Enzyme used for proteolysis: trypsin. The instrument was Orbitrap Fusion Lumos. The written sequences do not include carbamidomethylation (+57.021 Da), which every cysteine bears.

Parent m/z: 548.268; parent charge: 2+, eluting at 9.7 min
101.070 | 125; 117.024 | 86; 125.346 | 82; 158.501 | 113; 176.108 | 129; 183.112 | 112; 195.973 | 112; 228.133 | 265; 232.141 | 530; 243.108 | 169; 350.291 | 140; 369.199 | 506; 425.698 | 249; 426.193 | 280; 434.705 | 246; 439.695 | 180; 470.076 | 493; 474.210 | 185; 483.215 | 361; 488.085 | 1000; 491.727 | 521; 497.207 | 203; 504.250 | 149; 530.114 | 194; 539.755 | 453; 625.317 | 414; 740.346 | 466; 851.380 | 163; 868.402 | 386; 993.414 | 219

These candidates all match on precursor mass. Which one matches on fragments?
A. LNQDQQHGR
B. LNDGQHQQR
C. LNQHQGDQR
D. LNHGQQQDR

Candidate A, LNQDQQHGR. b and y ion matches: 8 for A, 4 for B, 5 for C and 4 for D.

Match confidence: secure
Peaks accounted for:
imm(Q)	101.070
b2	228.133
y2	232.141
int. NQ	243.108
y3	369.199
y7-H2O²⁺	425.698
y7-NH3²⁺	426.193
y7²⁺	434.705
y8-NH3²⁺	483.215
y8²⁺	491.727
precursor-NH3²⁺	539.755
y5	625.317
y6	740.346
y7-NH3	851.380
y7	868.402